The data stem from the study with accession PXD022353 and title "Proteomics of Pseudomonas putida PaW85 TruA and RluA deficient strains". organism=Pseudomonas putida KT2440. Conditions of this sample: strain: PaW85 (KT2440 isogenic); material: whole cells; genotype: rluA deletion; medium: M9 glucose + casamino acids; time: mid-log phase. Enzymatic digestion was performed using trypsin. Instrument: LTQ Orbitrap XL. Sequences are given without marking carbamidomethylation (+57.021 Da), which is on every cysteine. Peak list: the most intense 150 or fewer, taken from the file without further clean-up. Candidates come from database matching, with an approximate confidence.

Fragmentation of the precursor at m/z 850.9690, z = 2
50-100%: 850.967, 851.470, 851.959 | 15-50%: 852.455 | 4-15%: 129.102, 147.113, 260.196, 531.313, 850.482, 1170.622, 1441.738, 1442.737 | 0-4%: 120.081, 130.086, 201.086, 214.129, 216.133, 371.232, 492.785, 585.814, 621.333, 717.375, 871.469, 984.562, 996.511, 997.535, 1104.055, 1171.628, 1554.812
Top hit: GRPVYQVAIADAAEIK - 0.90
Mods: none | Monoisotopic mass: 1699.9257 Da | Explained intensity: 75% | Bond coverage: 7 of 15 | Taxon: Pseudomonas putida | Measured neutral mass: 1699.923 Da | Residues whose order the peaks leave open: G1-R2, P3-A8, A10-D11, A13-E14
Ion assignments: y1-H2O 129.10 | y1-NH3 130.09 | y1 147.11 | internal AE 201.09 | b2 214.13 | y2 260.20 | y3-H2O 371.23 | b9++ 492.79 | y5 531.31 | b11++ 585.81 | b12++ 621.33 | y7 717.38 | p++ 850.97 | p++ isotope 851.47 | b8 871.47 | b9 984.56 | b11 1170.62 | b11 isotope 1171.63 | b14 1441.74 | b14 isotope 1442.74 | b15 1554.81